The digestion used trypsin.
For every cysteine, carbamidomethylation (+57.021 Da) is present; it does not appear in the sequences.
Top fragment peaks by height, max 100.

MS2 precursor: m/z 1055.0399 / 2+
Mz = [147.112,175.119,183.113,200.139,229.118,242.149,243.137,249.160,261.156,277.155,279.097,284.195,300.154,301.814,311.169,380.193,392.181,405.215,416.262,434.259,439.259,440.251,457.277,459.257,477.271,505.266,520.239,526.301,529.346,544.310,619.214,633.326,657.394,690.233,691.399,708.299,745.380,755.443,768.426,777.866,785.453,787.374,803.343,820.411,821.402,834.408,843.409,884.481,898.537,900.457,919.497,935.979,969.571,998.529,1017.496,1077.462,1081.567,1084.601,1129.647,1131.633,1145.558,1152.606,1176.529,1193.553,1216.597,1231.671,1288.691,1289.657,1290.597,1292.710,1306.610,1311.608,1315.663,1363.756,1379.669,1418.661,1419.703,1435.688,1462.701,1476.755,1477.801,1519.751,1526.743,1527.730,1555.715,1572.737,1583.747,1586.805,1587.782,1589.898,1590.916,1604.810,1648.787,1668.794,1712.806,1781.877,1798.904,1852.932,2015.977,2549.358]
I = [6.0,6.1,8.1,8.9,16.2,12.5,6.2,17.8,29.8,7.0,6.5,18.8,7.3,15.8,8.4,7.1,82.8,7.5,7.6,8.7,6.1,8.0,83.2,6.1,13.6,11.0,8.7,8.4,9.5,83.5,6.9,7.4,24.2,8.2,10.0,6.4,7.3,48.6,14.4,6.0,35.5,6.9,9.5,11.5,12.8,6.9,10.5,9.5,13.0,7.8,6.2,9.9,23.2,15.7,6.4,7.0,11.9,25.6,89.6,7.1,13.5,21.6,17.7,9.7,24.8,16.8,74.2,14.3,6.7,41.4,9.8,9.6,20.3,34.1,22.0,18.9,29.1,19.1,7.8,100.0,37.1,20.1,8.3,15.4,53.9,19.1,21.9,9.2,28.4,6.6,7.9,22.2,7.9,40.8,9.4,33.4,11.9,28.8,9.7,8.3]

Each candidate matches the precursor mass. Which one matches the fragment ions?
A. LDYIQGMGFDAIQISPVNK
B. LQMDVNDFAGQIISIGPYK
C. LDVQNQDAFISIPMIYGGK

Chosen: A (LDYIQGMGFDAIQISPVNK).

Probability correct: 99%
Assigned peaks: 147.112 y1, 229.118 b2, 242.149 int(IQ), 249.160 int(YI-28), 261.156 y2, 277.155 int(YI), 279.097 int(DY), 300.154 int(DAI), 311.169 int(PVN), 392.181 b3, 405.215 int(YIQ), 440.251 y4-17, 457.277 y4, 477.271 a4, 505.266 b4, 520.239 int(DYIQ), 526.301 y5-18, 544.310 y5, 633.326 b5, 657.394 y6, 768.426 y7-17, 785.453 y7, 898.537 y8, 969.571 y9, 1084.601 y10, 1231.671 y11, 1288.691 y12, 1306.610 b12-18, 1476.755 y14, 1586.805 y15-18, 1587.782 y15-17, 1604.810 y15
Probable second peptide in the scan: GLILEGFYAM[Oxidation]NEPELQIR (2+), giving 175.119 y1, 284.195 b3, 416.262 y3, 529.346 y4, 755.443 y6, 884.481 y7, 998.529 y8, 1145.558 y9, 1216.597 y10, 1379.669 y11, 1583.747 y13, 1712.806 y14